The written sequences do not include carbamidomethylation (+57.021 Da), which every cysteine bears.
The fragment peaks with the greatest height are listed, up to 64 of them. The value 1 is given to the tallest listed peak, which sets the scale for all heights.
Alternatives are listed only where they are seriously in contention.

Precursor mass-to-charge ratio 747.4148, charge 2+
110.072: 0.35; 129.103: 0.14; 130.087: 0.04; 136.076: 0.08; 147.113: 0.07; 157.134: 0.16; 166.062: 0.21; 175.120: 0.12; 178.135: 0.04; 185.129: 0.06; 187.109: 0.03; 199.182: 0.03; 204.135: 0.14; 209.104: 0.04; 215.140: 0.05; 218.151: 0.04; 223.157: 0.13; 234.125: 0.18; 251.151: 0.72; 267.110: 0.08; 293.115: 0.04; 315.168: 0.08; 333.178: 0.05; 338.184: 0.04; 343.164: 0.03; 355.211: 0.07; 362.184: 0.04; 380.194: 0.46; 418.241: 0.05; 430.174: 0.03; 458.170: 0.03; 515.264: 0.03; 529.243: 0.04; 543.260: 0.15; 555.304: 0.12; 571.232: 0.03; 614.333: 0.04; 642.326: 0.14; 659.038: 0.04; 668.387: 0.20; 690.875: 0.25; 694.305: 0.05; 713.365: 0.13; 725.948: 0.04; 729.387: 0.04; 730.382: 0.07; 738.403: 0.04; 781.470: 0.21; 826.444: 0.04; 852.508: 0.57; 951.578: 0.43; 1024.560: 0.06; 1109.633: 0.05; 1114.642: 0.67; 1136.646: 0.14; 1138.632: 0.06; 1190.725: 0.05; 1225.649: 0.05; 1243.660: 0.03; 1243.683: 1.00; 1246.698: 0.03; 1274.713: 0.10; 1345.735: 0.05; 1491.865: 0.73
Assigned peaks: y(1) 175.12, y(4) 418.24, y(5) 555.30, y(6) 668.39, y(7) 781.47, y(8) 852.51, y(9) 951.58, y(10) 1114.64, y(11) 1243.68, y(12) 2+ 690.88, b(2) 251.15, b(3) 380.19, b(4) 543.26, b(5) 642.33, b(6) 713.37, b(7) 826.44, b(3)-H2O 362.18, a(2) 223.16, a(4) 515.26, a(5) 614.33, AI-CO internal 157.13, AI internal 185.13, HE internal 267.11, EY internal 293.12, HEY internal 430.17, HEYV internal 529.24, immonium H 110.07, immonium Y 136.08
Potential peptides: {"LHEYVAILHTAAR": "99%"}
PTMs: none
Theoretical neutral mass: 1492.8150 Da
Share of listed intensity explained: 68%
Bond coverage: 10 of 12
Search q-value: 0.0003
Neutral mass: 1492.815 Da

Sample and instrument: Species: Enterobacter cloacae. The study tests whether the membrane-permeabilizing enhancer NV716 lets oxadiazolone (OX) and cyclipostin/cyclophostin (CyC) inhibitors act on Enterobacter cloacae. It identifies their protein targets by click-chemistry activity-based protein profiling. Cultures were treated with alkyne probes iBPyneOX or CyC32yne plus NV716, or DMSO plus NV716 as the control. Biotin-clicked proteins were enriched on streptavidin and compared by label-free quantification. Experimental condition: strain: ATCC 23355; material: cell lysate; extract: streptavidin enrichment of click-labelled proteins. The sample was digested using trypsin. Spectra from Q Exactive Plus. Charge deconvolution was applied to those fragments whose charge was readable.